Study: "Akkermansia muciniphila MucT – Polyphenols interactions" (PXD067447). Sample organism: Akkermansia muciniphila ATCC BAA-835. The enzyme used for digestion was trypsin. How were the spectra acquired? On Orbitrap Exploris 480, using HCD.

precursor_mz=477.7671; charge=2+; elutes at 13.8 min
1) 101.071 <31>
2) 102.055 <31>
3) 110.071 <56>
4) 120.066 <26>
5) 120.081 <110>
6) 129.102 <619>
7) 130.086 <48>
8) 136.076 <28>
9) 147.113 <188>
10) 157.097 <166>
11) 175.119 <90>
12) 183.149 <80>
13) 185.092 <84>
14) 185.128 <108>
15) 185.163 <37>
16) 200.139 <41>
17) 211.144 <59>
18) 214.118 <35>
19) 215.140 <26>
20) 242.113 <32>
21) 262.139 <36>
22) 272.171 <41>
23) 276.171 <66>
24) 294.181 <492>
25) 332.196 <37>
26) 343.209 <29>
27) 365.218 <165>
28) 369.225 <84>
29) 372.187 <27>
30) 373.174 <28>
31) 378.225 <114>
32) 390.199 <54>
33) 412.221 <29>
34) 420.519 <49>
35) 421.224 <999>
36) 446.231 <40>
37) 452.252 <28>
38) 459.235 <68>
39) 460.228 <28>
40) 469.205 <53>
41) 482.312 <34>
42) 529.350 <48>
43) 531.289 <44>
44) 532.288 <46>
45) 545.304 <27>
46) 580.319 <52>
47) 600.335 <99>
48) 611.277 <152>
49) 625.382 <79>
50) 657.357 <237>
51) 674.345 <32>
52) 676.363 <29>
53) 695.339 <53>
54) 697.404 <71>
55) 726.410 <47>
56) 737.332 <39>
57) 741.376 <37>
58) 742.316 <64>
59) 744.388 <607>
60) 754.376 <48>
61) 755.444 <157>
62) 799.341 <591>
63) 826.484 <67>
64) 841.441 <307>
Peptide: IPSGPIQDK 0.99
Chemical formula: C42H71N11O14 | Monoisotopic mass: 953.5182 Da | Intensity explained: 48% | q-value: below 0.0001 | Residues whose order the peaks leave open: none
Matched peaks: 101.071 is immonium Q; 129.102 is y1-H2O; 130.086 is y1-NH3; 147.113 is y1; 183.149 is a2; 211.144 is b2; 242.113 is internal-PSG; 262.139 is y2; 372.187 is y3-H2O; 373.174 is y3-NH3; 390.199 is y3; 412.221 is y8-H2O^2+; 421.224 is y8^2+; 452.252 is b5; 600.335 is y5; 657.357 is y6; 676.363 is b7-NH3; 744.388 is y7; 841.441 is y8